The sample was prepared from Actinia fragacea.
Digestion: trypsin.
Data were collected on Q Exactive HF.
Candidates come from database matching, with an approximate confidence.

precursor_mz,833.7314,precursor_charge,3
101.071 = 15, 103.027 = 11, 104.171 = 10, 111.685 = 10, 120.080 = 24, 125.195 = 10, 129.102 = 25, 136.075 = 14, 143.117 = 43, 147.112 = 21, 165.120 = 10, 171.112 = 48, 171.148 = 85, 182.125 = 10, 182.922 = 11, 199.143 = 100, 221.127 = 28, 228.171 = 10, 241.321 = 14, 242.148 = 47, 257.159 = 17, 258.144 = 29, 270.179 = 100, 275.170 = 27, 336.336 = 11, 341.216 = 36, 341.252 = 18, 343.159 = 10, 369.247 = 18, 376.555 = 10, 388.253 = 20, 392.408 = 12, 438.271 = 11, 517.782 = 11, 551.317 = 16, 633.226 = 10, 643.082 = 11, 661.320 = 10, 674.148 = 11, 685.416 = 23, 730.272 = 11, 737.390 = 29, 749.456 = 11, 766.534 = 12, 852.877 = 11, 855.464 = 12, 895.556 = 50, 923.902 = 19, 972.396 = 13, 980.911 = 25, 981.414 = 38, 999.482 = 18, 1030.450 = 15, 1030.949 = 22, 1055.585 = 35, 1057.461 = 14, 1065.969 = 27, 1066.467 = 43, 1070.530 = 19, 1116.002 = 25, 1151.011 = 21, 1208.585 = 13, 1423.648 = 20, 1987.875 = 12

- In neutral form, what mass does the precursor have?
  2498.172 Da, which is the difference m/z − 1.00728 multiplied by 3.

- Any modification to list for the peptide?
  No reportable modification.

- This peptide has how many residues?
  Its length is 22 residues.

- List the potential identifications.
  VVAVAVDGSDYSEHAFDWYLQK
Posterior probability: 0.99
Runners-up: nothing close

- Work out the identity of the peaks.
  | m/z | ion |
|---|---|
| 270.179 | b(3) |
| 199.143 | b(2) |
| 171.148 | a(2) |
| 171.112 | int. VA |
| 242.148 | int. LQ |
| 1066.467 | y(18) 2+ 13C |
| 143.117 | int. VA-CO |
| 981.414 | y(16) 2+ 13C |
| 341.216 | int. VAVA |
| 737.390 | y(5) |
| 258.144 | y(2)-NH3 |
| 1065.969 | y(18) 2+ |
| 275.170 | y(2) |
| 129.102 | y(1)-H2O |
| 980.911 | y(16) 2+ |
| 120.080 | imm. F |
| 1030.949 | y(17) 2+ 13C |
| 1151.011 | y(20) 2+ |
| 147.112 | y(1) |
| 1423.648 | y(11) |
| 388.253 | y(3) |
| 1070.530 | y(8) |
| 341.252 | a(4) |
| 999.482 | y(7) |
| 369.247 | b(4) |
| 257.159 | y(2)-H2O |
| 551.317 | y(4) |
| 101.071 | imm. Q |
| 1030.450 | y(17) 2+ |
| 136.075 | imm. Y |
| 1057.461 | y(18)-NH3 2+ |
| 972.396 | y(16)-NH3 2+ |
| 343.159 | int. AVDG |